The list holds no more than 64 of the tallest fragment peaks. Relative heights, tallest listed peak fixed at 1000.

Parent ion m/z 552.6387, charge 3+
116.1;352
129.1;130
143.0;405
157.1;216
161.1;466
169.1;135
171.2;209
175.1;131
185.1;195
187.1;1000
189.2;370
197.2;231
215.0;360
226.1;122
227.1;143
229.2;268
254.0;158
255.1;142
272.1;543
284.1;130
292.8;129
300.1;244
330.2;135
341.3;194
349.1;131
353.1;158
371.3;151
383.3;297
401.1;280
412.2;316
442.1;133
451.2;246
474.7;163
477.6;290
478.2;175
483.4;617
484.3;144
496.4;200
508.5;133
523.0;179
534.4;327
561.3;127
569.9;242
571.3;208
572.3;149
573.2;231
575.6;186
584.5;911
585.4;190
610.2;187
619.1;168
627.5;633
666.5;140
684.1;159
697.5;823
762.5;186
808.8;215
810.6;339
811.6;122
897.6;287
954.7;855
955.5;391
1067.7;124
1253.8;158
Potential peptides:
1) STTIDALGSLLTAAGHK, high, 99%
PTMs: none | Elemental formula: C71H122N20O25 | Matched intensity: 54% | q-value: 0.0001 | Precursor neutral mass: 1654.894 Da
Interpreted peaks: y6 at 584.5, y10 at 954.7, y7 at 697.5, y13 2+ at 627.5, y5 at 483.4, b3-H2O at 272.1, a2 at 161.1, y10 isotope at 955.5, b2 at 189.2, y8 at 810.6, y11 2+ at 534.4, y4 at 412.2, y9 at 897.6, y9 3+ at 300.1, y12 2+ at 569.9, b2-H2O or y3 2+ at 171.2, b6-H2O at 571.3, y3 at 341.3, y6 isotope at 585.4, y10 2+ at 478.2, y14 2+ at 684.1, y13 at 1253.8, b8-H2O 2+ at 371.3, y5 isotope at 484.3, y6 2+ at 292.8, y11 at 1067.7, y8 isotope at 811.6

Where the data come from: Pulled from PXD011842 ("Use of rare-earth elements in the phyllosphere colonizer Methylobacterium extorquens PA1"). Derived from Methylorubrum extorquens PA1. Experimental condition: strain: PA1; material: bacterial cells. Proteins were cut into peptides with trypsin. The spectra come from Orbitrap Fusion, and fragmentation was by HCD. Expect fragment mass errors of up to 0.5 m/z.